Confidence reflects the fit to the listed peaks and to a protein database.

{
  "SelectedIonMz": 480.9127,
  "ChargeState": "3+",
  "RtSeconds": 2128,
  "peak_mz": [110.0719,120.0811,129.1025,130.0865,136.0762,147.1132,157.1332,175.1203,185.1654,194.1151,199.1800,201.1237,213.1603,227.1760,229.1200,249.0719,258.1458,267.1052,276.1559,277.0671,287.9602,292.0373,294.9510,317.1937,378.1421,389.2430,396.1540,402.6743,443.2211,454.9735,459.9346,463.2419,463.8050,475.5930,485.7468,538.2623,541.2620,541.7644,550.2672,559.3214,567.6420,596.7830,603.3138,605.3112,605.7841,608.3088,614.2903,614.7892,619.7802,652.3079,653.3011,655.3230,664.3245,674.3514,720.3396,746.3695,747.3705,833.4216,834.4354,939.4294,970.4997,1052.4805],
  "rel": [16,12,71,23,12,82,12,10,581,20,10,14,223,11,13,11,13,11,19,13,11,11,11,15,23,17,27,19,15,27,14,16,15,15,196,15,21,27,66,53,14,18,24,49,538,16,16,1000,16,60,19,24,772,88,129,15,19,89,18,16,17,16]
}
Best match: LVEEHLDSEIQ(+0.98)K
Probability: 0.99
Mods: deamidation on Q11
Formula: C62H101N15O24
Calculated mass: 1439.7144 Da
Protein: Thioredoxin domain-containing protein 9 (TXNDC9, O14530)
Protein positions: 24-35
Protein's organism: Homo sapiens
Observed mass: 1439.716 Da
Stretches of unproven order: S8-E9
Peak labels:
* 614.79 = y10++
* 664.32 = y11++
* 185.17 = a2+
* 605.78 = y10-H2O++
* 213.16 = b2+
* 485.75 = y8++
* 720.34 = y6+
* 833.42 = y7+
* 147.11 = y1+
* 129.10 = y1-H2O+
* 550.27 = y9++
* 605.31 = y5+
* 396.15 = int EEH
* 541.76 = y9-NH3++
* 655.32 = y11-H2O++
* 378.14 = int EEH-H2O
* 130.09 = y1-NH3+
* 541.26 = y9-H2O++
* 276.16 = y2+
* 389.24 = y3+
* 970.50 = y8+
* 608.31 = b5+
* 110.07 = imm H
* 1052.48 = b9+
* 443.22 = y11+++
* 201.12 = int VE-CO
* 229.12 = int VE
* 258.15 = y2-H2O+

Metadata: Derived from Homo sapiens. Proteins were subjected to digestion with trypsin. The technique used to fragment the peptides was HCD.